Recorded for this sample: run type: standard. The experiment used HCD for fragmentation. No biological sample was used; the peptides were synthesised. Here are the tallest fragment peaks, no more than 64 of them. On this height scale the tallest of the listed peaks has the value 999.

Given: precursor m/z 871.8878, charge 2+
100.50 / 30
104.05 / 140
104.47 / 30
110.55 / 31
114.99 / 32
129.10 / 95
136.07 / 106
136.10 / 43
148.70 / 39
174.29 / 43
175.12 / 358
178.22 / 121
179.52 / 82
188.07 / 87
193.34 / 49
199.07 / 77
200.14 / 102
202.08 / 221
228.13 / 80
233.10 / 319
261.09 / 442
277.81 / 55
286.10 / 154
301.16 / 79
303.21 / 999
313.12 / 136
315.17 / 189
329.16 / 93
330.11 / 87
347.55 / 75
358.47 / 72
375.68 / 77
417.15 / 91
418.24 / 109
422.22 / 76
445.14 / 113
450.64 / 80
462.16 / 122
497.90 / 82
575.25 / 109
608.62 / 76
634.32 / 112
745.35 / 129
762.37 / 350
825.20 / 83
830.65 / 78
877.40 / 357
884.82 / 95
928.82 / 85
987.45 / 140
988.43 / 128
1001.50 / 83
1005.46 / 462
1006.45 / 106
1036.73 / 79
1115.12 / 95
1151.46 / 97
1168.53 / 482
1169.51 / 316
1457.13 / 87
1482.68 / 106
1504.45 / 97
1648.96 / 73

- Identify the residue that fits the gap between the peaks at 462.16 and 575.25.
  Observed 113.09, residue mass 113.08, matched to leucine or isoleucine (L/I).

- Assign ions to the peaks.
  303.21 y2
1168.53 y9
1005.46 y8
261.09 b2
175.12 y1
877.40 y7
762.37 y6
233.10 a2
202.08 internal-SN
315.17 internal-SNL
987.45 y8-H2O
104.05 M immonium
745.35 y6-NH3
988.43 y8-NH3
462.16 b4
445.14 b4-NH3
634.32 y5
575.25 b5
418.24 y3
1482.68 y12
136.07 Y immonium
200.14 internal-NL-CO
330.11 b3-H2O
228.13 internal-NL

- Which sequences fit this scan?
  MESNLYQDQSEDKR, 99%

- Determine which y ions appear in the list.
  y1, y2, y3, y5, y6, y7, y8, y9 and y12.